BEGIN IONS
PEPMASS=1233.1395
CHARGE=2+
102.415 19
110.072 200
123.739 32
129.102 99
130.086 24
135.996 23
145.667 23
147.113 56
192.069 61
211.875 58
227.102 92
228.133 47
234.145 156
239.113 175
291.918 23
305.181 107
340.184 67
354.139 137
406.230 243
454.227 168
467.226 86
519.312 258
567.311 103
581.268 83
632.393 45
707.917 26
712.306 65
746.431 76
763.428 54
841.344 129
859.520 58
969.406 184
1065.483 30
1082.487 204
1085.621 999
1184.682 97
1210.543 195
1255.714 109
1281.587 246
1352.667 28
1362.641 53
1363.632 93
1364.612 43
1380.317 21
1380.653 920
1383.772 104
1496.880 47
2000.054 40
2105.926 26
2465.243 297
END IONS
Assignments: 1085.62 [y10], 1380.65 [b12], 519.31 [y5], 1281.59 [b11], 406.23 [y4], 1082.49 [b9], 110.07 [immonium H], 1210.54 [b10], 969.41 [b8], 239.11 [b2], 454.23 [int PELN], 234.15 [y2], 354.14 [b3], 841.34 [b7], 1255.71 [y12], 305.18 [y3], 1383.77 [y13], 567.31 [int PELNI], 129.10 [y1-18], 1184.68 [y11], 1363.63 [b12-17], 227.10 [int PE], 467.23 [b4], 581.27 [b5], 746.43 [y7], 340.18 [int PEL], 712.31 [b6], 859.52 [y8], 147.11 [y1], 1362.64 [b12-18], 1496.88 [y14], 228.13 [int IN], 632.39 [y6], 130.09 [y1-17]
Best hit: HTDINMEQLQAVPELNILTASK (very high, 99%)
Mods: none | Monoisotopic mass: 2464.2632 Da | Share of listed intensity explained: 88% | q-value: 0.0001 | From protein: Homoserine O-acetyltransferase (metAA, P54167) | Location: 194-215 | Species: Bacillus subtilis | Precursor neutral mass: 2464.264 Da | Order taken from the database: H1-T2, P13-E14

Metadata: Source species: Bacillus subtilis subsp. subtilis str. 168. Conditions of this sample: strain: 168. Digestion enzyme: trypsin. The experiment used Q Exactive as its mass spectrometer.